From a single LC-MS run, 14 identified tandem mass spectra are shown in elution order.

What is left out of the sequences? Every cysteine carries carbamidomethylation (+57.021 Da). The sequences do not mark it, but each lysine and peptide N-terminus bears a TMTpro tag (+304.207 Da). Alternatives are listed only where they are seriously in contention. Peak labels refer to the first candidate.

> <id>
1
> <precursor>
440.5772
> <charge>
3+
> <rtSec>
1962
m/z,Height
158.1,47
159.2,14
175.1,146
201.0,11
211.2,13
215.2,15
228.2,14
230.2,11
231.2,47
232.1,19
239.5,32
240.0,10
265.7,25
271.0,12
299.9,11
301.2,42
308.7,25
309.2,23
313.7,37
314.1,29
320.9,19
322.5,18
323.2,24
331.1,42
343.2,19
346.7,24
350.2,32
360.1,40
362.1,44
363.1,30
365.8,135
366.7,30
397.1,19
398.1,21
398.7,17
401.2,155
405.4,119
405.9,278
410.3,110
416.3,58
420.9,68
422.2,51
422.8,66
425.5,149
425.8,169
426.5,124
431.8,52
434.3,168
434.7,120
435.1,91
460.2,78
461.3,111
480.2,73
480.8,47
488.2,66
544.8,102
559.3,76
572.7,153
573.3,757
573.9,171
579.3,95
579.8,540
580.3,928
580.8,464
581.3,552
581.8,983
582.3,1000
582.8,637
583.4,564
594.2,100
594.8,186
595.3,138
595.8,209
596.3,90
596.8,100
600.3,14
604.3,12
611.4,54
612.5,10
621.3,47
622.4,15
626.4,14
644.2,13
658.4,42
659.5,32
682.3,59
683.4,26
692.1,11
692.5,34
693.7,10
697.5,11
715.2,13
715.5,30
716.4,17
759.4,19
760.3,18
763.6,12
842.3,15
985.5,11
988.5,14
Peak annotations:
- 175.1: y1
- 401.2: y3
- 350.2: y6^2
- 362.1: b1
- 461.3: b2
- 621.3: b3
- 692.5: b4
- 346.7: b4^2
- 460.2: b6^2
- 573.3: b8^2
- 158.1: y1-17
- 434.7: p-18^3
- 622.4: b3 isotope
- 693.7: b4 isotope
Candidate sequences: {"GVCAARPER": 0.90}
Monoisotopic mass: 1318.7100 Da | Matched intensity: 14% | Cleavages seen: 6 of 8 | Neutral mass: 1318.710 Da

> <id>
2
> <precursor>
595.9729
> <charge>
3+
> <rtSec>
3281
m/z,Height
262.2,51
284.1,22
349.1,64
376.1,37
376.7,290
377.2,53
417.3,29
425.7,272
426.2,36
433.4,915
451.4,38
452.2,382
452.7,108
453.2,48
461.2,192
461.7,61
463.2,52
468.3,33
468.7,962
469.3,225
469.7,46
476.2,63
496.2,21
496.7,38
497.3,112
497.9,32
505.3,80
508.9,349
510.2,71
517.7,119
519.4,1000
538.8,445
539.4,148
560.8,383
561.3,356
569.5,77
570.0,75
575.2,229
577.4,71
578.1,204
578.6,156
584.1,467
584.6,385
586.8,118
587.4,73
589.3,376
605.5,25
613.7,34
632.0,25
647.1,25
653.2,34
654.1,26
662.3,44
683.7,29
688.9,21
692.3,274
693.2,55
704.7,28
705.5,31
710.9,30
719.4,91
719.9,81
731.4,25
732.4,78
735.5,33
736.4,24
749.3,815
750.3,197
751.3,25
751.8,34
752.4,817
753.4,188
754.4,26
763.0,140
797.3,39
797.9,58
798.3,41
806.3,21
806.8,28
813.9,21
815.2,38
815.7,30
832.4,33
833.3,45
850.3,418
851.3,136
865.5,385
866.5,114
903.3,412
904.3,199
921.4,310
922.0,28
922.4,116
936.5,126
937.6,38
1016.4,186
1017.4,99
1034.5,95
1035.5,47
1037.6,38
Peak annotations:
- 262.2: y2
- 349.1: y3
- 463.2: y4
- 692.3: y6
- 749.3: y7
- 850.3: y8
- 425.7: y8^2
- 921.4: y9
- 461.2: y9^2
- 1034.5: y10
- 517.7: y10^2
- 476.2: b2
- 589.3: b3
- 752.4: b4
- 376.7: b4^2
- 865.5: b5
- 936.5: b6
- 1037.6: b7
- 519.4: b7^2
- 719.4: b11^2
- 763.0: b12^2
- 1016.4: y10-18
- 538.8: b8-18^2
- 561.3: a3
- 693.2: y6 isotope
- 750.3: y7 isotope
- 753.4: b4 isotope
- 851.3: y8 isotope
- 866.5: b5 isotope
- 937.6: b6 isotope
- 1017.4: y10-18 isotope
- 1035.5: y10 isotope
Candidate sequences: {"GNLYIATGDNNSSR": 0.99}
Monoisotopic mass: 1784.8978 Da | Matched intensity: 50% | Cleavages seen: 10 of 13 | Neutral mass: 1784.897 Da

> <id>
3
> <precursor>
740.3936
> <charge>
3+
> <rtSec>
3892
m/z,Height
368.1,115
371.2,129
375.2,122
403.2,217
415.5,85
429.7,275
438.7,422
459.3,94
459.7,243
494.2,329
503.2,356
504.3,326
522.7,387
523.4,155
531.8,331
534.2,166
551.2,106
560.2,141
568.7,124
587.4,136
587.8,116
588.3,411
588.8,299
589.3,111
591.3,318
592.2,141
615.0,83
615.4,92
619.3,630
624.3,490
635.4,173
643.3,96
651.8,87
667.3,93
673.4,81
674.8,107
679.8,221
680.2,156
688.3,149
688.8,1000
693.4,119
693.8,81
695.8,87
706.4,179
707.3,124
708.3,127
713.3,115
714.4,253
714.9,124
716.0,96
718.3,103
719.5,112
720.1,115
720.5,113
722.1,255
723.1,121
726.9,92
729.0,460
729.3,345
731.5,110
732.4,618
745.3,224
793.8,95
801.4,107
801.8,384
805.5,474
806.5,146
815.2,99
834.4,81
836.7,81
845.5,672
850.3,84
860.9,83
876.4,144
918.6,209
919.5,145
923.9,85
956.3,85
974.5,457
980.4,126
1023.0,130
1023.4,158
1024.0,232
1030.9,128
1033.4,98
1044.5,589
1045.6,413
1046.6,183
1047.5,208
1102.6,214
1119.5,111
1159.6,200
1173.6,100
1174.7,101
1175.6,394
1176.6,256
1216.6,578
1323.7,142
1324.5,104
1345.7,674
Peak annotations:
- 494.2: y4
- 591.3: y5
- 834.4: y7
- 1044.5: y9
- 522.7: y9^2
- 1173.6: y10
- 587.4: y10^2
- 850.3: y15^2
- 706.4: b5
- 805.5: b6
- 918.6: b7
- 1175.6: b9
- 588.3: b9^2
- 693.4: b11^2
- 1023.0: b17^2
- 688.3: b5-18
- 592.2: y5 isotope
- 806.5: b6 isotope
- 919.5: b7 isotope
- 1045.6: y9 isotope
- 1176.6: b9 isotope
Candidate sequences: {"SAGGEVLQEPIDQPYGVR": 0.90}
Monoisotopic mass: 2218.1555 Da | Matched intensity: 24% | Cleavages seen: 10 of 17 | Neutral mass: 2218.159 Da

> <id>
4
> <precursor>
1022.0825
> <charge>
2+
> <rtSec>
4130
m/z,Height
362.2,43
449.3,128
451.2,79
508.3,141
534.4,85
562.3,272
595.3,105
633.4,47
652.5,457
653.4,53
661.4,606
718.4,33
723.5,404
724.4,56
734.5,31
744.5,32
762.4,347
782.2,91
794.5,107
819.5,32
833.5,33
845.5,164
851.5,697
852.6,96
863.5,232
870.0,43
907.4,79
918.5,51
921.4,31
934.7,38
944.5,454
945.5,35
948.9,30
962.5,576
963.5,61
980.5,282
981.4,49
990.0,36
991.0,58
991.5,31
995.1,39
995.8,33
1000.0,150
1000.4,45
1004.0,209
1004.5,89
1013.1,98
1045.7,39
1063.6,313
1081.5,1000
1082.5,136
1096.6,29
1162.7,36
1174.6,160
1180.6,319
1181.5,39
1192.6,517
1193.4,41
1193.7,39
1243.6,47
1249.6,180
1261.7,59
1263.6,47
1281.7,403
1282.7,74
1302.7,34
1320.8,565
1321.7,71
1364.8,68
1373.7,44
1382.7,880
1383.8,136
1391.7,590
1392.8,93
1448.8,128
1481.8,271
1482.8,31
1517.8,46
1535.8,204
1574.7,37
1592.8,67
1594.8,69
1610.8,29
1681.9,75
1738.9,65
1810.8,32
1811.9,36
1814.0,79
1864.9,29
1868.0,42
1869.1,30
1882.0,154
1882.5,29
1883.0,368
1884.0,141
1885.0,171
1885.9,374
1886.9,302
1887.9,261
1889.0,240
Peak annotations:
- 451.2: y1
- 508.3: y2
- 595.3: y3
- 652.5: y4
- 723.5: y5
- 794.5: y6
- 851.5: y7
- 980.5: y8
- 1081.5: y9
- 1180.6: y10
- 1281.7: y11
- 1382.7: y12
- 1481.8: y13
- 1594.8: y14
- 1681.9: y15
- 362.2: b1
- 449.3: b2
- 562.3: b3
- 661.4: b4
- 762.4: b5
- 863.5: b6
- 962.5: b7
- 1063.6: b8
- 1192.6: b9
- 1249.6: b10
- 1320.8: b11
- 1391.7: b12
- 1448.8: b13
- 1535.8: b14
- 1592.8: b15
- 833.5: y7-18
- 1162.7: y10-18
- 1263.6: y11-18
- 1364.8: y12-18
- 744.5: b5-18
- 845.5: b6-18
- 944.5: b7-18
- 1045.7: b8-18
- 1174.6: b9-18
- 1302.7: b11-18
- 1373.7: b12-18
- 1517.8: b14-18
- 1574.7: b15-18
- 534.4: a3
- 633.4: a4
- 734.5: a5
- 934.7: a7
- 1013.1: p-18^2
- 653.4: y4 isotope
- 724.4: y5 isotope
- 852.6: y7 isotope
- 981.4: y8 isotope
- 1082.5: y9 isotope
- 1181.5: y10 isotope
- 1282.7: y11 isotope
- 1321.7: b11 isotope
- 1383.8: y12 isotope
- 1392.8: b12 isotope
- 1482.8: y13 isotope
Candidate sequences: {"GSLVTTVTEGAAGSGK": 0.99}
Monoisotopic mass: 2042.1505 Da | Matched intensity: 77% | Cleavages seen: 15 of 15 | Neutral mass: 2042.150 Da

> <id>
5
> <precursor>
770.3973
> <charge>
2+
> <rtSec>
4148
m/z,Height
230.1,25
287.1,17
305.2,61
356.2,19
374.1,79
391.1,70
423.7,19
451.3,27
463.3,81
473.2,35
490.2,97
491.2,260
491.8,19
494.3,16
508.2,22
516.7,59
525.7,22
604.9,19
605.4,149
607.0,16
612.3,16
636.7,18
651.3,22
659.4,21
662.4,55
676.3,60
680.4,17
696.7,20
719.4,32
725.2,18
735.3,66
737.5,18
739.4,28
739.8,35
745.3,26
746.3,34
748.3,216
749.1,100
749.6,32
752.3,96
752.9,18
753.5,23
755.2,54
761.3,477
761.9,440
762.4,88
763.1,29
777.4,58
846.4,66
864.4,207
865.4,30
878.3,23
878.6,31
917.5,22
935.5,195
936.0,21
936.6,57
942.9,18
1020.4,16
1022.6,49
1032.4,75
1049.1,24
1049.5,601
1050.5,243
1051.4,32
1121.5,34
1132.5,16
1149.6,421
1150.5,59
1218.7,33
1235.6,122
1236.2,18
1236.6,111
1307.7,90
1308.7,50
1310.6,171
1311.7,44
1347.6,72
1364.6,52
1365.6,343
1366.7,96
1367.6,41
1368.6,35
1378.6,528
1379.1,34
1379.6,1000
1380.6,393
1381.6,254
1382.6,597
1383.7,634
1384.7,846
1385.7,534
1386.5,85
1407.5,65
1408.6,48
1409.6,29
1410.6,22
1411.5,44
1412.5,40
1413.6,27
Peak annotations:
- 391.1: y3
- 490.2: y4
- 676.3: y5
- 777.4: y6
- 935.5: y8
- 1049.5: y9
- 491.2: b1
- 605.4: b2
- 662.4: b3
- 864.4: b5
- 1050.5: b6
- 1149.6: b7
- 1236.6: b8
- 1365.6: b9
- 374.1: y3-17
- 473.2: y4-17
- 917.5: y8-18
- 746.3: b4-17
- 846.4: b5-18
- 1218.7: b8-18
- 1347.6: b9-18
- 463.3: a1
- 735.3: a4
- 1022.6: a6
- 761.3: p-18^2
- 865.4: b5 isotope
- 1051.4: b6 isotope
- 1150.5: b7 isotope
- 1366.7: b9 isotope
Candidate sequences: {"WNGTTWVSER": 0.99}
Monoisotopic mass: 1538.7802 Da | Matched intensity: 34% | Cleavages seen: 9 of 9 | Neutral mass: 1538.780 Da

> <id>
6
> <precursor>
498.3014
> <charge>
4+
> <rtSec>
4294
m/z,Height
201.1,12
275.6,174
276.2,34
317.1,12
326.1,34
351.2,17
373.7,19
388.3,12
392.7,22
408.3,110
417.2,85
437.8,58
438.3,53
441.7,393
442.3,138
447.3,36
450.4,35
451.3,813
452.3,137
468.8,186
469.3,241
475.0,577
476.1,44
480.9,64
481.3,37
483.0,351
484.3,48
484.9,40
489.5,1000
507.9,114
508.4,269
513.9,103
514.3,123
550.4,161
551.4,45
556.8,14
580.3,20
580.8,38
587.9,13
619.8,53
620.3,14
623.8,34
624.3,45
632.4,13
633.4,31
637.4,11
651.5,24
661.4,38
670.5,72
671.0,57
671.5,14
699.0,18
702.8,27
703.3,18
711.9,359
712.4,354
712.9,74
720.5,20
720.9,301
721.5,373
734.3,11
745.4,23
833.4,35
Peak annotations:
- 451.3: y1
- 550.4: y2
- 275.6: y2^2
- 651.5: y3
- 745.4: b4
- 442.3: b5^2
- 670.5: b9^2
- 720.9: b10^2
- 633.4: y3-18
- 711.9: b10-18^2
- 452.3: y1 isotope
- 551.4: y2 isotope
Candidate sequences: {"VLIDHLNETTVK": 0.95}
Monoisotopic mass: 1989.1756 Da | Matched intensity: 30% | Cleavages seen: 5 of 11 | Neutral mass: 1989.176 Da

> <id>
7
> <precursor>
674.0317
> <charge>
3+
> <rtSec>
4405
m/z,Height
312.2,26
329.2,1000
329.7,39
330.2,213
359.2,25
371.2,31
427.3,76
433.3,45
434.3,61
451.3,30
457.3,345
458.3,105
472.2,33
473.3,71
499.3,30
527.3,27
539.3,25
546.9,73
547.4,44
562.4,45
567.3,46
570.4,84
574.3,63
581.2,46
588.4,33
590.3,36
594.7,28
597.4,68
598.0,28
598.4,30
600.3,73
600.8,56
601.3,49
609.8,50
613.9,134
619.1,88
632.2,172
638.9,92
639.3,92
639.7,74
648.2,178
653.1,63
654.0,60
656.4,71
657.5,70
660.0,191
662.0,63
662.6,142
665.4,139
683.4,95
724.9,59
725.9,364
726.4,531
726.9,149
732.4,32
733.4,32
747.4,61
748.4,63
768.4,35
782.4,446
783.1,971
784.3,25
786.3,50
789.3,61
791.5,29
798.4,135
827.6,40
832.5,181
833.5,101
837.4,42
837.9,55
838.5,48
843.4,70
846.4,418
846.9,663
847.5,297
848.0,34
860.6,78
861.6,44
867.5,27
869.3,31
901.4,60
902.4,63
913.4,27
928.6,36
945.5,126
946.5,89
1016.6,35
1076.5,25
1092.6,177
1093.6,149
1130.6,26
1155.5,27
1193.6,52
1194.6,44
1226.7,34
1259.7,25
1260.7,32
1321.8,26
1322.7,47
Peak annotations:
- 329.2: y3
- 457.3: y4
- 570.4: y5
- 433.3: b1
- 562.4: b2
- 733.4: b5
- 832.5: b6
- 945.5: b7
- 1092.6: b8
- 546.9: b8^2
- 1193.6: b9
- 597.4: b9^2
- 1321.8: b10
- 725.9: b11^2
- 782.4: b12^2
- 846.9: b13^2
- 312.2: y3-17
- 458.3: y4 isotope
- 833.5: b6 isotope
- 946.5: b7 isotope
- 1093.6: b8 isotope
- 1194.6: b9 isotope
Candidate sequences: {"QEGGGVLFTQELQPGR": 0.99}
Monoisotopic mass: 2019.0710 Da | Matched intensity: 38% | Cleavages seen: 11 of 15 | Neutral mass: 2019.073 Da

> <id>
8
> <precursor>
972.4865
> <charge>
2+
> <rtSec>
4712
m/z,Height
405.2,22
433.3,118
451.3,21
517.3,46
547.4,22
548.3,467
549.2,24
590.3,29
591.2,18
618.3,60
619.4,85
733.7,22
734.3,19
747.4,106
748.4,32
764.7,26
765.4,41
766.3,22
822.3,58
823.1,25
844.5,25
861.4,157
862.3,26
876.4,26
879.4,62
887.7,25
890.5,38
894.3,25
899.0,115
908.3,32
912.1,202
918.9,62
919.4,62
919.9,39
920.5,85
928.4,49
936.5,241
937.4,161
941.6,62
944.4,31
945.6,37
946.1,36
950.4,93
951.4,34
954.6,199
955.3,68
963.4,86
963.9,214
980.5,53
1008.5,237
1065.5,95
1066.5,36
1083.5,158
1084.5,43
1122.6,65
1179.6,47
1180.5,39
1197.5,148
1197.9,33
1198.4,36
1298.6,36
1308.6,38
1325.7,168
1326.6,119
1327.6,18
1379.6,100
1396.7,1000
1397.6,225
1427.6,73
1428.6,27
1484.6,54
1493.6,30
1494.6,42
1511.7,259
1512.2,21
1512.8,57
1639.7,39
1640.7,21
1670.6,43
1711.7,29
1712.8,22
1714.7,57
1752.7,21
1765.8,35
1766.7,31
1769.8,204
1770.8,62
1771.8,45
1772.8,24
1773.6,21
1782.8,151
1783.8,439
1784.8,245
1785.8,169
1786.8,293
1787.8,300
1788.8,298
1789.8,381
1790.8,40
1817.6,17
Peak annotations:
- 517.3: y4
- 618.3: y5
- 765.4: y6
- 822.3: y7
- 879.4: y8
- 936.5: y9
- 1083.5: y10
- 1197.5: y11
- 1325.7: y12
- 1396.7: y13
- 1511.7: y14
- 433.3: b1
- 548.3: b2
- 619.4: b3
- 747.4: b4
- 861.4: b5
- 1008.5: b6
- 1065.5: b7
- 1122.6: b8
- 1326.6: b10
- 1427.6: b11
- 1484.6: b12
- 1769.8: b14
- 919.4: y9-17
- 1379.6: y13-17
- 1494.6: y14-17
- 844.5: b5-17
- 405.2: a1
- 980.5: a6
- 1298.6: a10
- 963.4: p-18^2
- 549.2: b2 isotope
- 766.3: y6 isotope
- 862.3: b5 isotope
- 937.4: y9 isotope
- 1084.5: y10 isotope
- 1327.6: b10 isotope
- 1397.6: y13 isotope
- 1428.6: b11 isotope
- 1770.8: b14 isotope
Candidate sequences: {"QDAQNFGGGFTGWVR": 0.99}
Monoisotopic mass: 1942.9610 Da | Matched intensity: 52% | Cleavages seen: 13 of 14 | Neutral mass: 1942.958 Da

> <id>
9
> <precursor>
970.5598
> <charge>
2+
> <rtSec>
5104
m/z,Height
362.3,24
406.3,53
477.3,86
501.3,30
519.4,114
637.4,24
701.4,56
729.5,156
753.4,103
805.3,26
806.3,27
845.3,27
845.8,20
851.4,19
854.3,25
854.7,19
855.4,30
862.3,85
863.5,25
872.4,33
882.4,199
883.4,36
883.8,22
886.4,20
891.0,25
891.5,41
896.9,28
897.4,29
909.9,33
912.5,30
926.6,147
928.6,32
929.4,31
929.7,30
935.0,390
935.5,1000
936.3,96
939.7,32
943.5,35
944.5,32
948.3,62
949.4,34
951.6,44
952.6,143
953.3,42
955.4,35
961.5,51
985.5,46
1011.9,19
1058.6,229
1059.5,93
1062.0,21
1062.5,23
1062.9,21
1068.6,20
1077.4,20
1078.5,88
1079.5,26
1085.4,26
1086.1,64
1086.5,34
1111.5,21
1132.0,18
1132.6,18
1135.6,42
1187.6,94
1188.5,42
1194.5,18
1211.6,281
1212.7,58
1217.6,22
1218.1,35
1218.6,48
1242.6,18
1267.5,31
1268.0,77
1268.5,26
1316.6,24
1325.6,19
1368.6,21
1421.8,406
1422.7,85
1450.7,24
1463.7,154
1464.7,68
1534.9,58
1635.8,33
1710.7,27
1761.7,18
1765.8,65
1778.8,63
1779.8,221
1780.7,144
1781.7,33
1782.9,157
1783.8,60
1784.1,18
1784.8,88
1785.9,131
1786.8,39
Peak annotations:
- 872.4: y8
- 985.5: y9
- 1211.6: y11
- 1421.8: y13
- 1534.9: y14
- 406.3: b1
- 519.4: b2
- 729.5: b4
- 1068.6: b7
- 855.4: y8-17
- 501.3: b2-18
- 1463.7: b11-18
- 701.4: a4
- 1212.7: y11 isotope
- 1422.7: y13 isotope
Candidate sequences: {"TLPIPELGQEVQGVR": 0.90}
Monoisotopic mass: 1939.1063 Da | Matched intensity: 22% | Cleavages seen: 5 of 14 | Neutral mass: 1939.105 Da

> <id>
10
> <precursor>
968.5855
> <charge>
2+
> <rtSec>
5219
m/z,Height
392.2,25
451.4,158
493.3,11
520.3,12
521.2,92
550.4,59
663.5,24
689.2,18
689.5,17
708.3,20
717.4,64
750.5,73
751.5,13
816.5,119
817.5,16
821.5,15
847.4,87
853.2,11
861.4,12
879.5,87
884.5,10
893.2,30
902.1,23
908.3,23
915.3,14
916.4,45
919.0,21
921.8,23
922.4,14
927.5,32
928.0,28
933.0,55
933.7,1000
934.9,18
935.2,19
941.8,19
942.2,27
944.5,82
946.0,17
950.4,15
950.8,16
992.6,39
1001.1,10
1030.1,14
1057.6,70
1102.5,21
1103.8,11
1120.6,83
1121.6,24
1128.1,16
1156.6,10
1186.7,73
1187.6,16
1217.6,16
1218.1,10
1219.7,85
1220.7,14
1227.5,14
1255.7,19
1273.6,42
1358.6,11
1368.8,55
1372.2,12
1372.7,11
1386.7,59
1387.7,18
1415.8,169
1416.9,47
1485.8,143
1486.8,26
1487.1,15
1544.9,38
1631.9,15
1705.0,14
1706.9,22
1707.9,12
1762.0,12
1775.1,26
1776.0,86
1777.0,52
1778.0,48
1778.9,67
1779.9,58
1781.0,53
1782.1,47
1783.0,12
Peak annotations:
- 451.4: y1
- 550.4: y2
- 663.5: y3
- 750.5: y4
- 879.5: y5
- 992.6: y6
- 1120.6: y7
- 1219.7: y8
- 1415.8: y10
- 1544.9: y11
- 392.2: b1
- 521.2: b2
- 717.4: b4
- 816.5: b5
- 944.5: b6
- 1057.6: b7
- 1186.7: b8
- 1273.6: b9
- 1386.7: b10
- 1485.8: b11
- 927.5: b6-17
- 1368.8: b10-18
- 751.5: y4 isotope
- 817.5: b5 isotope
- 1121.6: y7 isotope
- 1187.6: b8 isotope
- 1220.7: y8 isotope
- 1387.7: b10 isotope
- 1416.9: y10 isotope
- 1486.8: b11 isotope
Candidate sequences: {"SEPVVQIESLVK": 0.99}
Monoisotopic mass: 1935.1538 Da | Matched intensity: 44% | Cleavages seen: 10 of 11 | Neutral mass: 1935.156 Da

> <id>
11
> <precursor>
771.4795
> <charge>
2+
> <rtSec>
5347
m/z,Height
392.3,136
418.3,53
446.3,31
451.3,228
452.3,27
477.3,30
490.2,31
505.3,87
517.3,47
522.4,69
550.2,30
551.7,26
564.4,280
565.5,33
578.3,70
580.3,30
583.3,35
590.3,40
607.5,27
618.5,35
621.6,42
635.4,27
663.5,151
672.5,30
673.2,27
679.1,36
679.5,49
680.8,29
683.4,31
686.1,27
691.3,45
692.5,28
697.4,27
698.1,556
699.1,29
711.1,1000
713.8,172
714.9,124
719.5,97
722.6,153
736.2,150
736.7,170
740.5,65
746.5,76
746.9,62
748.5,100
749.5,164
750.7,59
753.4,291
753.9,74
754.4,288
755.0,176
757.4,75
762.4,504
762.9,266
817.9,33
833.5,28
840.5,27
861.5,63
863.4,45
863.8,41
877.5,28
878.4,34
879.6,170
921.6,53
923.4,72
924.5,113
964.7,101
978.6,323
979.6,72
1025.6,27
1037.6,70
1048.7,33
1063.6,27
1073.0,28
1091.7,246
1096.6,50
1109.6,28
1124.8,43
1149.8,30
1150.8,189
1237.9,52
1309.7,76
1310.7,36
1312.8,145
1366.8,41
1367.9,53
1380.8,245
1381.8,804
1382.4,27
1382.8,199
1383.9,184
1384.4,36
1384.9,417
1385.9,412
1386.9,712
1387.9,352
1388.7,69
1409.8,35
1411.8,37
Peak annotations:
- 451.3: y1
- 564.4: y2
- 663.5: y3
- 964.7: y6
- 1150.8: y7
- 392.3: b1
- 578.3: b2
- 679.5: b3
- 879.6: b5
- 978.6: b6
- 1091.7: b7
- 861.5: b5-18
- 762.4: p-18^2
- 452.3: y1 isotope
- 565.5: y2 isotope
- 979.6: b6 isotope
Candidate sequences: {"SWTSLVLK": 0.98}
Monoisotopic mass: 1540.9474 Da | Matched intensity: 21% | Cleavages seen: 6 of 7 | Neutral mass: 1540.944 Da

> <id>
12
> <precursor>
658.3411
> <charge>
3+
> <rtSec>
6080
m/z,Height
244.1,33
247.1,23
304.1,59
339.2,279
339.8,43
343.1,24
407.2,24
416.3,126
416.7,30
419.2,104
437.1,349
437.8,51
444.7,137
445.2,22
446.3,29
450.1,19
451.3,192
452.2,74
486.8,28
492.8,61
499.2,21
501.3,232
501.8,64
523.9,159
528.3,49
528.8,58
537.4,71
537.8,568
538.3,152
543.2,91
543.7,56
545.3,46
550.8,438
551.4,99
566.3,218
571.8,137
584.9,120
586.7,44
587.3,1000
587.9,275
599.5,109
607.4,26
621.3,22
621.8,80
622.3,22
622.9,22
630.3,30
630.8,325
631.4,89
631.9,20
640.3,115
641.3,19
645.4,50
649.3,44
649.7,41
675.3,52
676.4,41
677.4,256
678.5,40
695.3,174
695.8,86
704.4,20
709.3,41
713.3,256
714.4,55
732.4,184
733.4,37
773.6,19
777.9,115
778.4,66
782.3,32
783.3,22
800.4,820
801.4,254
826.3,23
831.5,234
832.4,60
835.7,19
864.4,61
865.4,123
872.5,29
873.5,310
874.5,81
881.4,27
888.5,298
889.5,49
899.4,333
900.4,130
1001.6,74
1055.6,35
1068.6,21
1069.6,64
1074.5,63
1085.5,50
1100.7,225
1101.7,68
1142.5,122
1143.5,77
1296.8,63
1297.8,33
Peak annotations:
- 304.1: y2
- 419.2: y3
- 566.3: y4
- 713.3: y5
- 800.4: y6
- 899.4: y7
- 1085.5: y8
- 543.2: y8^2
- 1142.5: y9
- 571.8: y9^2
- 621.3: y10^2
- 675.3: b4
- 732.4: b5
- 831.5: b6
- 416.3: b6^2
- 888.5: b7
- 444.7: b7^2
- 1074.5: b8
- 537.8: b8^2
- 587.3: b9^2
- 630.8: b10^2
- 777.9: b12^2
- 782.3: y6-18
- 881.4: y7-18
- 695.3: y5-18 or b11-18^2
- 733.4: b5 isotope
- 801.4: y6 isotope
- 832.4: b6 isotope
- 889.5: b7 isotope
- 900.4: y7 isotope
- 1143.5: y9 isotope
Candidate sequences: {"AEGLGVGWVSFFDER": 0.99}
Monoisotopic mass: 1972.0015 Da | Matched intensity: 52% | Cleavages seen: 10 of 14 | Neutral mass: 1972.001 Da

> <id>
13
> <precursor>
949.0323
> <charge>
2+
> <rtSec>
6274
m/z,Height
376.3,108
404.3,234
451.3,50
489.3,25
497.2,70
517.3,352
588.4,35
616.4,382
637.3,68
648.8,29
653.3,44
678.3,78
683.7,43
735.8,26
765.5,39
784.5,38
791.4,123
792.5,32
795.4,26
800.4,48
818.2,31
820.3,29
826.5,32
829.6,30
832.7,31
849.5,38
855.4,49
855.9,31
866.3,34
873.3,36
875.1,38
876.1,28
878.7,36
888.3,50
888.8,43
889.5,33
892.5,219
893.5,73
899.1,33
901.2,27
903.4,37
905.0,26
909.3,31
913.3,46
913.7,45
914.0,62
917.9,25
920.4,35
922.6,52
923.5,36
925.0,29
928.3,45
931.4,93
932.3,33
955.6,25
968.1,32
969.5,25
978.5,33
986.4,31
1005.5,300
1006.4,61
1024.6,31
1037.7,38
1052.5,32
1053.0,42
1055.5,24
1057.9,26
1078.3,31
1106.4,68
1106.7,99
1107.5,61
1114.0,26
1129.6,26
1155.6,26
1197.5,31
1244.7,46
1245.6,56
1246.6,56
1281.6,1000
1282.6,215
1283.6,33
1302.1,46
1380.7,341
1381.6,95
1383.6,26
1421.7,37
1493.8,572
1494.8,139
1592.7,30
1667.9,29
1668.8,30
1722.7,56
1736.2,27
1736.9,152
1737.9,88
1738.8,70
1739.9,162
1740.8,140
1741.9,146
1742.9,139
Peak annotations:
- 653.3: y5
- 1281.6: y10
- 1380.7: y11
- 1493.8: y12
- 404.3: b1
- 517.3: b2
- 616.4: b3
- 955.6: b6
- 1244.7: b8
- 376.3: a1
- 588.4: a3
- 1282.6: y10 isotope
- 1381.6: y11 isotope
- 1494.8: y12 isotope
Candidate sequences: {"VIVPLECEFFALR": 0.99}
Monoisotopic mass: 1896.0504 Da | Matched intensity: 44% | Cleavages seen: 5 of 12 | Neutral mass: 1896.050 Da

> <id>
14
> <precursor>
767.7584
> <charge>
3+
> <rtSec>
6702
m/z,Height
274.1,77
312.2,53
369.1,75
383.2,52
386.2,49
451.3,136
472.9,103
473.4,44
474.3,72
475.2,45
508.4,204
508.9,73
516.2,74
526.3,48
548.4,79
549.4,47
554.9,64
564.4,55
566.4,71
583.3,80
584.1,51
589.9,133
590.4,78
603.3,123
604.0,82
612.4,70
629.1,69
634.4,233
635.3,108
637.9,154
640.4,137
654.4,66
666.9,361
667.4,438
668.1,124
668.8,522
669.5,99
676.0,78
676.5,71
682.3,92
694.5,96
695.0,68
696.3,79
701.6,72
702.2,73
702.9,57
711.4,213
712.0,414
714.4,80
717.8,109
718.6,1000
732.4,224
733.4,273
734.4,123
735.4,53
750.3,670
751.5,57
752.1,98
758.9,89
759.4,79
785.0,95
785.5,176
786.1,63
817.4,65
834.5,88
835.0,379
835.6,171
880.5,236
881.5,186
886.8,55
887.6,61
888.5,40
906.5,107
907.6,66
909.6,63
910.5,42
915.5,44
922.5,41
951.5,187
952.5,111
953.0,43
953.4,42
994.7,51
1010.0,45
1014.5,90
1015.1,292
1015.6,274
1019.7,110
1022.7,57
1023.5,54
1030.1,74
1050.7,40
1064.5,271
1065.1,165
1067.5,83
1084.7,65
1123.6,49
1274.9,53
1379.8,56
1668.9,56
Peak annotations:
- 474.3: y4
- 634.4: y5
- 733.4: y6
- 880.5: y7
- 951.5: y8
- 1022.7: y9
- 1123.6: y10
- 887.6: b6
- 472.9: b7^2
- 1015.6: b8
- 508.4: b8^2
- 589.9: b9^2
- 640.4: b10^2
- 676.0: b11^2
- 711.4: b12^2
- 785.0: b13^2
- 835.0: b14^2
- 1014.5: b17^2
- 1064.5: b18^2
- 666.9: b11-18^2
- 635.3: y5 isotope
- 734.4: y6 isotope
- 888.5: b6 isotope
- 952.5: y8 isotope
Candidate sequences: {"LSVLGLGAYTAAFVCEAVR": 0.90}
Monoisotopic mass: 2300.2523 Da | Matched intensity: 30% | Cleavages seen: 12 of 18 | Neutral mass: 2300.253 Da

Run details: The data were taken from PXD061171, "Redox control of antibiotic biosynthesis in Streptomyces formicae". Taxonomy: Streptomyces formicae. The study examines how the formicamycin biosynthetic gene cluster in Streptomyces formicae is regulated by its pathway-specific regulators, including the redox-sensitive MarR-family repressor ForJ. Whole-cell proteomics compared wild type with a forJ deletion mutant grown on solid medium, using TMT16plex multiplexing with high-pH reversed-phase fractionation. The sample: material: whole-cell biomass; medium: SFM agar; time: 5 days growth. Protein cleavage by trypsin. Instrument: Orbitrap Eclipse, CID. Fragment tolerance: 0.5 m/z.